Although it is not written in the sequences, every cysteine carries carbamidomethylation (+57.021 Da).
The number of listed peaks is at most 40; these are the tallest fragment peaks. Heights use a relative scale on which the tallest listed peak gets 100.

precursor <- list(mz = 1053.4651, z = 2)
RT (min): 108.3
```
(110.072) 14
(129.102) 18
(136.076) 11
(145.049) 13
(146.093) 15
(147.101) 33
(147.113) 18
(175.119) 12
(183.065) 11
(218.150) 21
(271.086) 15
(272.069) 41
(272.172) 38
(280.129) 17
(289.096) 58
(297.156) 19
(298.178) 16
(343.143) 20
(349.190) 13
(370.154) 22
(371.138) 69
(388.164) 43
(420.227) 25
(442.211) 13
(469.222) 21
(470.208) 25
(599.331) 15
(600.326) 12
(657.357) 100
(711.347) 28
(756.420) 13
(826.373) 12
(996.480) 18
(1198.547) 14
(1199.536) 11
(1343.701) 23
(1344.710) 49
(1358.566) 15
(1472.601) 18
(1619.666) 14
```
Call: QCVVFNCSDGLDYQAMAK
ID confidence: 0.99
Chemical formula: C88H136N24O30S3
Precursor mass error: +6.7 ppm
Intensity explained: 54%
Measured neutral mass: 2104.916 Da
Residues the ladder does not order: Q1-C2, S8-D9, G10-L11, Y13-Q14
Fragment assignments: 129.102 is y1-H2O; 136.076 is imm(Y); 147.113 is y1; 218.150 is y2; 271.086 is b2-H2O; 272.069 is b2-NH3; 289.096 is b2; 349.190 is y3; 370.154 is b3-H2O; 371.138 is b3-NH3; 388.164 is b3; 420.227 is y4; 469.222 is b4-H2O; 470.208 is b4-NH3; 711.347 is y6; 826.373 is y7; 996.480 is y9; 1198.547 is y11; 1358.566 is y12; 1472.601 is y13; 1619.666 is y14

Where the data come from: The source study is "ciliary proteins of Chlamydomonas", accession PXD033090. The sample derives from Chlamydomonas reinhardtii. enzyme=trypsin. MS/MS on Q Exactive HF, fragmentation by HCD.